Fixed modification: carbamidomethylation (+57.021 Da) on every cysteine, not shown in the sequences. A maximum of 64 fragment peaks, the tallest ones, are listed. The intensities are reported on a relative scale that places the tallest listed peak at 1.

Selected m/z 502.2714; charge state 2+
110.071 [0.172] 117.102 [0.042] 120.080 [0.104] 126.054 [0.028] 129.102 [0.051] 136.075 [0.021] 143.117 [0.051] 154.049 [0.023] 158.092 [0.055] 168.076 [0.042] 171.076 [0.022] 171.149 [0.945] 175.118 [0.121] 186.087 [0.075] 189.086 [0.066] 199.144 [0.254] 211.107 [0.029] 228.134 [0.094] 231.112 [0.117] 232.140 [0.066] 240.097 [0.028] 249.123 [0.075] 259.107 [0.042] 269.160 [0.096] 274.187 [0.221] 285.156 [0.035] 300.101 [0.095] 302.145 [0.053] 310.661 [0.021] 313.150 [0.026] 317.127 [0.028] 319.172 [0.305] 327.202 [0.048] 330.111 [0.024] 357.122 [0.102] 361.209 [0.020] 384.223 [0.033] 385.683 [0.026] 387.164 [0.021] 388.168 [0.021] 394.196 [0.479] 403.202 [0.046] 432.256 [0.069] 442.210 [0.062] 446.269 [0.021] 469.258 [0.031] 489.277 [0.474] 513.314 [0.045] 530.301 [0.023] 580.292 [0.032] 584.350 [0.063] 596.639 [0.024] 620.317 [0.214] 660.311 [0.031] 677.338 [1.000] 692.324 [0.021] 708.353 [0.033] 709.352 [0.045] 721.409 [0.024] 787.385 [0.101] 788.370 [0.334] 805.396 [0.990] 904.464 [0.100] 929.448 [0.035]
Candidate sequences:
- VVQGMGISGR, firm, 99%
PTMs: none
Chemical formula: C41H74N14O13S
Monoisotopic mass: 1002.5280 Da
Precursor mass error: +0.2 ppm
Intensity explained: 75%
Cleavages seen: 9 of 9
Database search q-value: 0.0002
Cleavage: one end was not made by the enzyme
Residues the ladder does not order: none
Marked peaks:
175.118 → y1
232.140 → y2
319.172 → y3
432.256 → y4
489.277 → y5
620.317 → y6
310.661 → y6^2+
677.338 → y7
805.396 → y8
403.202 → y8^2+
904.464 → y9
199.144 → b2
327.202 → b3
384.223 → b4
158.092 → y1-NH3
302.145 → y3-NH3
660.311 → y7-NH3
787.385 → y8-H2O
788.370 → y8-NH3
394.196 → y8-H2O^2+
171.149 → a2
186.087 → QG internal
228.134 → VQ internal
285.156 → VQG internal
317.127 → QGM internal

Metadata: Protease: trypsin. Which instrument and fragmentation? Orbitrap Exploris 480 and HCD.